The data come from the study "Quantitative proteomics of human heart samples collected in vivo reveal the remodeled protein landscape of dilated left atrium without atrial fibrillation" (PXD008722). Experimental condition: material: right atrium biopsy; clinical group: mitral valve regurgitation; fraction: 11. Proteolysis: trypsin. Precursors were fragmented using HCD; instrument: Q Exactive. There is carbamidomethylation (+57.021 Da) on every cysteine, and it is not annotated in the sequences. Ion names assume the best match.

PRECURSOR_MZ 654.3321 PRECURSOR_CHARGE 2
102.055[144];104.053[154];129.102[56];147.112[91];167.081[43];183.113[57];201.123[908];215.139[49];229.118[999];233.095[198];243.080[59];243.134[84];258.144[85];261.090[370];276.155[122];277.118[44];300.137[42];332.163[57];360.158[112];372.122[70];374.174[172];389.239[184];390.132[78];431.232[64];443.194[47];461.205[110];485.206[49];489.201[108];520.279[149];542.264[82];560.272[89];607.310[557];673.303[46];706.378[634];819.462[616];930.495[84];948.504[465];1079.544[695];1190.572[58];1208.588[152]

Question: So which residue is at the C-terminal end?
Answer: Lysine [K].

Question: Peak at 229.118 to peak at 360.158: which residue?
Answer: The peaks are 131.040 apart, matching methionine (M) with residue mass 131.040.

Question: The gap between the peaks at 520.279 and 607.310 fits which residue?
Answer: A gap of 87.031 fits serine (S), residue mass 87.032.

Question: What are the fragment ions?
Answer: 147.11: y1 +K, 276.16: y2 +E, 389.24: y3 +L, 520.28: y4 +M, 607.31: y5 +S, 706.38: y6 +V, 819.46: y7 +I, 948.50: y8 +E, 1079.54: y9 +M, 1208.59: y10 +E, 229.12: b2 +VE, 360.16: b3 +M, 489.20: b4 +E, 129.10: y1-H2O, 258.14: y2-H2O, 930.50: y8-H2O, 1190.57: y10-H2O, 201.12: a2, 332.16: a3, 461.21: a4, 215.14: internal EI-CO, 233.10: internal EM-CO, 243.08: internal EM-H2O, 243.13: internal EI, 261.09: internal EM, 372.12: internal EME-H2O, 374.17: internal MEI, 390.13: internal EME, 431.23: internal IVSM, 102.06: imm E, 104.05: imm M

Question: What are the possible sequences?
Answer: VEMEIVSMLEK, firm, 99%

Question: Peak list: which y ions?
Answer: y1, y2, y3, y4, y5, y6, y7, y8, y9 and y10.